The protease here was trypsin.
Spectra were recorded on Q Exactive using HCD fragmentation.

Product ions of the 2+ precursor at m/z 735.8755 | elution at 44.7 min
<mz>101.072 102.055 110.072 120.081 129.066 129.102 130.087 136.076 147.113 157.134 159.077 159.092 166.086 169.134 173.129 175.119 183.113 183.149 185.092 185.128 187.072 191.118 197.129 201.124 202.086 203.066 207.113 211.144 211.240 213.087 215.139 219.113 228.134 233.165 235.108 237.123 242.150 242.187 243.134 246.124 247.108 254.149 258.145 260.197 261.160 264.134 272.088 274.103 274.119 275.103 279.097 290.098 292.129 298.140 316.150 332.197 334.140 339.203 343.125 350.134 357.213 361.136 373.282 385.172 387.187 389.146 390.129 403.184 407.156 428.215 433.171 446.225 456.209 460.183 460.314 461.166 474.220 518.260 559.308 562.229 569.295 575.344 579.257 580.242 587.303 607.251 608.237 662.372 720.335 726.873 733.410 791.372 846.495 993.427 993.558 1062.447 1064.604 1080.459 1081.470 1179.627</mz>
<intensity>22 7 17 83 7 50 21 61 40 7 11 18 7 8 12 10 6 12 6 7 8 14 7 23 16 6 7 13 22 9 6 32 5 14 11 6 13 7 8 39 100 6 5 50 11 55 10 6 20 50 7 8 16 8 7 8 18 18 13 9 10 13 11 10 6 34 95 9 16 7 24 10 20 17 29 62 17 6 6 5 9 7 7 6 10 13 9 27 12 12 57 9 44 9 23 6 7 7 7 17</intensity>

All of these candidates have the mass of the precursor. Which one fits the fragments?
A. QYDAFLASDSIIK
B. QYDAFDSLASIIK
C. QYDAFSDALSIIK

A, sequence QYDAFLASDSIIK.

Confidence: very high
Peak identities:
ion	m/z
b3-NH3	390.129
imm(F)	120.081
b4-NH3	461.166
imm(Y)	136.076
y7	733.410
a2	264.134
y2	260.197
y1-H2O	129.102
b2-NH3	275.103
y8	846.495
y1	147.113
b3-H2O	389.146
internal AF	219.113
y4	460.314
y6	662.372
y9	993.558
internal SI	201.124
a1	101.072
y1-NH3	130.087
b2-H2O	274.119
internal DAF	334.140
y11	1179.627
b4-H2O	460.183
b2	292.129
b3	407.156
internal FL-CO	233.165
internal AF-CO	191.118
b5-H2O	607.251
internal ASDS	361.136
b6-H2O	720.335
p-H2O^2	726.873
internal SI-CO	173.129
y3	373.282
internal AS	159.077
internal FL	261.160
internal SDS-H2O	272.088
internal YDA	350.134
b5-NH3	608.237
b7-H2O	791.372
b9-H2O	993.427
internal SDSI	403.184
internal AFL	332.197
internal SDS	290.098
internal DA	187.072
internal DSI-H2O	298.140
y10	1064.604
internal LA-CO	157.134
y5	575.344
internal DSI	316.150
internal LA	185.128
b10-H2O isotope	1081.470
internal YD	279.097
y2-H2O	242.187
b10-H2O	1080.459
internal LASD	387.187
internal ASD	274.103
internal SI-H2O	183.113
internal SD	203.066